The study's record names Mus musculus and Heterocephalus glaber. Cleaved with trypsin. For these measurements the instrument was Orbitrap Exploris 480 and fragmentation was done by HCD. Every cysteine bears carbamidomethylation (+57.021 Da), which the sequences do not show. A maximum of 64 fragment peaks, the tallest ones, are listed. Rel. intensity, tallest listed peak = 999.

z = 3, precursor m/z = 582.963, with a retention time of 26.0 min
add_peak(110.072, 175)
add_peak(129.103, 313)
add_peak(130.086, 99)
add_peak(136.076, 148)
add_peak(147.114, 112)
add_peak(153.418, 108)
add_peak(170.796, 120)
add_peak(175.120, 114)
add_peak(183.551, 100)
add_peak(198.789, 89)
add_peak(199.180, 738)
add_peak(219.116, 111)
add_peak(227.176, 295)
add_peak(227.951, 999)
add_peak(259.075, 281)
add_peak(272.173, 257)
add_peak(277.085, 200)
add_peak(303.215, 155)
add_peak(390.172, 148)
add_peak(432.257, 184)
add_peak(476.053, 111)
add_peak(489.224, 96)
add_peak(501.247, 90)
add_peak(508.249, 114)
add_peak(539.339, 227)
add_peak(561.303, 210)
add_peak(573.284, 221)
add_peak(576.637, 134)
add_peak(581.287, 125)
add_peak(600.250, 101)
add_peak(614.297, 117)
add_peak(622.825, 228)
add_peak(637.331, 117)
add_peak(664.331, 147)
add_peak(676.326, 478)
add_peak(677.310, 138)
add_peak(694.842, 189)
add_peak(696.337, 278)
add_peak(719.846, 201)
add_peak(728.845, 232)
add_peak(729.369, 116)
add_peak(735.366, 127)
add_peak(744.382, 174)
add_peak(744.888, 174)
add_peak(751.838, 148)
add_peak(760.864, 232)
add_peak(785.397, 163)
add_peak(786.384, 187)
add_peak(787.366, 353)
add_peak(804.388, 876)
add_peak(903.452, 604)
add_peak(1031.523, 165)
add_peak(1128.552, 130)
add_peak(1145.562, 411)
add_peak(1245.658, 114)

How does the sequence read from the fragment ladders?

The uncharged mass of the precursor at m/z 582.963 (3+) is 1745.867 Da.

y ladder as read from the C-terminus, with water plus a proton (19.018) as the base:
y1 147.114: +128.096 = K
y2 303.215: +156.101 = R
y3 432.257: +129.042 = E
y4 561.303: +129.046 = E
y5 676.326: +115.023 = D
y6 804.388: +128.062 = Q
y7 903.452: +99.064 = V
y8 1031.523: +128.071 = Q
y9 1145.562: +114.039 = N
Taking the last y ion from MH+ leaves 601.31 = a gap, left open

Result: [gap 601.31]NQVQDEERK, incomplete where a mass is shown.

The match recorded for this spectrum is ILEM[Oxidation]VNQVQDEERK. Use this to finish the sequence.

The gap of 601.31 is ILEM[Oxidation]V, calculated 601.315.
The peptide's calculated mass is 1745.862 Da.

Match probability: 99%
Peak annotations: 129.103 [y1-H2O]; 130.086 [y1-NH3]; 147.114 [y1]; 199.180 [a2]; 227.176 [b2]; 259.075 [int EM[Oxidation]-H2O]; 277.085 [int EM[Oxidation]]; 303.215 [y2]; 390.172 [int LEM[Oxidation]]; 432.257 [y3]; 561.303 [y4]; 573.284 [y9 2+]; 614.297 [y10-NH3 2+]; 622.825 [y10 2+]; 676.326 [y5]; 696.337 [y11 2+]; 760.864 [y12 2+]; 786.384 [y6-H2O]; 787.366 [y6-NH3]; 804.388 [y6]; 903.452 [y7]; 1031.523 [y8]; 1145.562 [y9]